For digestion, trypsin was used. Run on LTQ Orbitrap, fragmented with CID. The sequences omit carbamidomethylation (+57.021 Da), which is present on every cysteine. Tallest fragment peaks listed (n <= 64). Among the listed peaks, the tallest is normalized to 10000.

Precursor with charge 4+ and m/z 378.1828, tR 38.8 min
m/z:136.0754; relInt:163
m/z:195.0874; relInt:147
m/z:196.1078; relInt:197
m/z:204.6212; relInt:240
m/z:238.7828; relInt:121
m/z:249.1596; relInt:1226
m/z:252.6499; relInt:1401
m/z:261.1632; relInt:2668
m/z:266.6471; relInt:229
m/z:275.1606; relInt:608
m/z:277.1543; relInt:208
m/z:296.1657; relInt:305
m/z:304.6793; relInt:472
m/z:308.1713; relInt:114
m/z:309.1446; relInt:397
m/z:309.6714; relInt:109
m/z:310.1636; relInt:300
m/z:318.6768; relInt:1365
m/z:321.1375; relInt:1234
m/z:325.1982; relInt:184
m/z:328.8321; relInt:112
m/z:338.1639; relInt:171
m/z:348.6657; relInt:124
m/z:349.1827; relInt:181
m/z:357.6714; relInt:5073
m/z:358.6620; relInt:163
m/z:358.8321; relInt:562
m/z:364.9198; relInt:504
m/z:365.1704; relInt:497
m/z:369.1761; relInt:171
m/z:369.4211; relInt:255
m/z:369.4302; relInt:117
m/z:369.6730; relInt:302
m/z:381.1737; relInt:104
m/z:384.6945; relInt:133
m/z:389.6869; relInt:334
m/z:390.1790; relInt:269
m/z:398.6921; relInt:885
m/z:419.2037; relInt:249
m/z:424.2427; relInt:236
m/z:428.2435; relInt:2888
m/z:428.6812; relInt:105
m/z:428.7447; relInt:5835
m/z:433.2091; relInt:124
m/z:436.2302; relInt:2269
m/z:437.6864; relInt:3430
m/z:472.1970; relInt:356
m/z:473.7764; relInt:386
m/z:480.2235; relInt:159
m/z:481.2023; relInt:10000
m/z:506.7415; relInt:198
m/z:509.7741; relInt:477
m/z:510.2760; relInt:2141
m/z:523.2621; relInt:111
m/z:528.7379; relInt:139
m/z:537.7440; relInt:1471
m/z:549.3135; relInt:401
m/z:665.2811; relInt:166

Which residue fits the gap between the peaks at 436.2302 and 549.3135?
Spacing 113.0833 -> leucine or isoleucine (L/I), residue mass 113.0841.

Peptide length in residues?
Residue count: 13.

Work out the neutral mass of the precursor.
Result 1508.702 Da; calc: (m/z − 1.00728) × 4.

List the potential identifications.
#1 GHLQISCPHMSSR	0.99

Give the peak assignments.
mz,ion
195.0874,b2
238.7828,y6^3+
266.6471,b5-NH3^2+
275.1606,b5^2+
308.1713,b3
309.1446,y5^2+
309.6714,b6-H2O^2+
310.1636,b6-NH3^2+
318.6768,b6^2+
321.1375,y8^3+
348.6657,y6-H2O^2+
349.1827,y3
357.6714,y6^2+
358.8321,y9^3+
389.6869,b7-H2O^2+
390.1790,b7-NH3^2+
398.6921,b7^2+
419.2037,b4-NH3
428.6812,y7-H2O^2+
436.2302,b4
437.6864,y7^2+
472.1970,y8-H2O^2+
480.2235,y4
481.2023,y8^2+
506.7415,b9-H2O^2+
528.7379,y9-H2O^2+
537.7440,y9^2+
549.3135,b5